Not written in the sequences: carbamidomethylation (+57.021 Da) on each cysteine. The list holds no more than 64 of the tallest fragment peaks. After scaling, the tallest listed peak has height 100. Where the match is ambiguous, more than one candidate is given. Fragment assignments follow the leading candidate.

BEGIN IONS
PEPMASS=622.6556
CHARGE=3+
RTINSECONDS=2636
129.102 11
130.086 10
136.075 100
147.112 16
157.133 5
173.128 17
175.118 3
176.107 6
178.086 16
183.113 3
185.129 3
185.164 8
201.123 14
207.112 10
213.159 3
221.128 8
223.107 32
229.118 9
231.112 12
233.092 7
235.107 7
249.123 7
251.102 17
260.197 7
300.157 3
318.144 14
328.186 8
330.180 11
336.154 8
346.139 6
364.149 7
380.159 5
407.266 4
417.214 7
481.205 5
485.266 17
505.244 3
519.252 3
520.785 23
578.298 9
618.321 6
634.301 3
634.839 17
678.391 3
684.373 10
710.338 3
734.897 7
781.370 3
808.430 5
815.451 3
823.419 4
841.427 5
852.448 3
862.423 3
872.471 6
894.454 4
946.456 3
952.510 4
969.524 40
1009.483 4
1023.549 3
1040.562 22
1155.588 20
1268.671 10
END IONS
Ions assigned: y1 +K 147.112 | y2 +I 260.197 | y3 +F 407.266 | y5 +RD 678.391 | y6 +H 815.451 | y7 +G 872.471 | y8 +P 969.524 | y8(2+) 485.266 | y9 +A 1040.562 | y9(2+) 520.785 | y10 +D 1155.588 | y10(2+) 578.298 | y11 +I 1268.671 | y11(2+) 634.839 | y12(2+) +V 684.373 | y13(2+) +T 734.897 | y14(2+) +F 808.430 | b2 +YS 251.102 | y1-H2O 129.102 | y1-NH3 130.086 | b2-H2O 233.092 | b3-H2O 380.159 | b4-H2O 481.205 | a2 223.107 | int(TV-CO) 173.128 | int(TV-H2O) 183.113 | int(VI-CO) 185.164 | int(TV) 201.123 | int(SF-CO) 207.112 | int(VI) 213.159 | int(FT-CO) 221.128 | int(ID) 229.118 | int(FT-H2O) 231.112 | int(SF) 235.107 | int(FT) 249.123 | int(IDA) 300.157 | int(SFT-H2O) 318.144 | int(VID) 328.186 | int(SFT) 336.154 | int(PGHRDF) 710.338 | immonium Y 136.075
First choice: YSFTVIDAPGHRDFIK
Confidence: 0.99
Alternatives: n/a
Modifications: none | Monoisotopic mass: 1864.9472 Da | Precursor error: -1.2 ppm | Matched intensity: 83% | Backbone bonds with an ion: 13 of 15 | Organism: Phaeodactylum tricornutum | Measured neutral mass: 1864.945 Da | Order not fixed by the main ion series: Y1-S2, R12-D13

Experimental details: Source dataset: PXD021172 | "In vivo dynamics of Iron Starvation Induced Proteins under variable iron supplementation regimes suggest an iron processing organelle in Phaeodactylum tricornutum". Source species: Phaeodactylum tricornutum. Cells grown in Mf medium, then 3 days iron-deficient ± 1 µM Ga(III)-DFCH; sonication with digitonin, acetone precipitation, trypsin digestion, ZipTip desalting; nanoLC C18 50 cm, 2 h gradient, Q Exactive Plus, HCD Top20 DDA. Conditions of this sample: material: cells. The digesting enzyme was trypsin. Mass spectrometer used: Q Exactive Plus.